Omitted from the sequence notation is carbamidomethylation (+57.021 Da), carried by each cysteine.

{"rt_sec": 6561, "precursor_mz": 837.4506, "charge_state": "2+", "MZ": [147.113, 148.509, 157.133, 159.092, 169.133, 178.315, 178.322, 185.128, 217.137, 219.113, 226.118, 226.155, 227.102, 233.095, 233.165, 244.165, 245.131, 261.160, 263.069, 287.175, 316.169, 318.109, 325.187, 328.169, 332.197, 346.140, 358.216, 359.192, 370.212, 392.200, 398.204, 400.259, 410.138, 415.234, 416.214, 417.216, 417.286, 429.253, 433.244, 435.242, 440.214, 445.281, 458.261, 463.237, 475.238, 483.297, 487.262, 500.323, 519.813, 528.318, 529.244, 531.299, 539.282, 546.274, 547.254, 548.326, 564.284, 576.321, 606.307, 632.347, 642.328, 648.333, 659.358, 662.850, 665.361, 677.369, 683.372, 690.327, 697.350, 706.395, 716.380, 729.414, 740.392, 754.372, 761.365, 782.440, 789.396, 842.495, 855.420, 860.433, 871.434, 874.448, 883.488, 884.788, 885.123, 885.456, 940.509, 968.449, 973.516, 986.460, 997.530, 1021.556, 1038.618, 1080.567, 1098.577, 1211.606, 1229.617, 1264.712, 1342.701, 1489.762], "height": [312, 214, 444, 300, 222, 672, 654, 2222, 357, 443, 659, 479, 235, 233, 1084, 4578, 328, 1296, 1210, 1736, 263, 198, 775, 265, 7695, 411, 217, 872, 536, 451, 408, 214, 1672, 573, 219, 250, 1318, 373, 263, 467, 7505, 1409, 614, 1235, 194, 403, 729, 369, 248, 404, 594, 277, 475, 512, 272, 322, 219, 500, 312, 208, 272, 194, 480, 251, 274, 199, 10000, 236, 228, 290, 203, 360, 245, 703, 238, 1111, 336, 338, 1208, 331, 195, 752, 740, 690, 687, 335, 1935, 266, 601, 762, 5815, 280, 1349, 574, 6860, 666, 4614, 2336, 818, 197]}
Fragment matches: {"147.11": "y1", "157.13": "a2", "185.13": "b2", "217.14": "LM-28 internal", "219.11": "AF internal", "226.12": "PQ internal", "226.16": "y2-18", "233.10": "MT internal", "233.17": "FL-28 internal", "244.17": "y2", "245.13": "LM internal", "261.16": "FL internal", "325.19": "VPQ internal", "332.20": "b3", "359.19": "y3", "392.20": "FLM internal", "417.29": "a4", "433.24": "y8-18^2+", "440.21": "PQVD internal", "445.28": "b4", "458.26": "y4", "463.24": "AFLM internal", "548.33": "a5", "576.32": "b5", "606.31": "y12-18^2+", "659.36": "b6-18", "662.85": "y13-18^2+", "665.36": "y6-18", "677.37": "b6", "683.37": "y6", "716.38": "b7-18", "782.44": "y7", "874.45": "b9-18", "883.49": "y8", "940.51": "y9", "973.52": "b10-18", "997.53": "y10", "1080.57": "y11-18", "1098.58": "y11", "1211.61": "y12-18", "1229.62": "y12", "1342.70": "y13", "1489.76": "y14"}
Likeliest peptide: IAFLMTGGTVPQVDPK
Posterior probability: 0.99
Competing matches: -
Chemical formula: C76H124N18O22S | Theoretical neutral mass: 1672.8858 Da | Mass error: +0.5 ppm | Matched intensity: 72% | Bonds covered: 13 of 15 | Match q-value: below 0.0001 | Observed mass: 1672.887 Da
Likely co-fragmented peptide: M[Oxidation]DFPEPVISVAVEPK (2+), giving b2 263.07, b3 410.14, y7 729.41, y8 842.50, y10 1038.62, y12 1264.71

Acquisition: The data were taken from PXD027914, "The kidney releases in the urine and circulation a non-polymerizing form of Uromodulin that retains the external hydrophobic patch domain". Sample details: organism: Homo sapiens; method: Orbitrap Fusion Lumos, trypsin digest, EThcD. The digest was prepared with trypsin. Acquired with HCD fragmentation.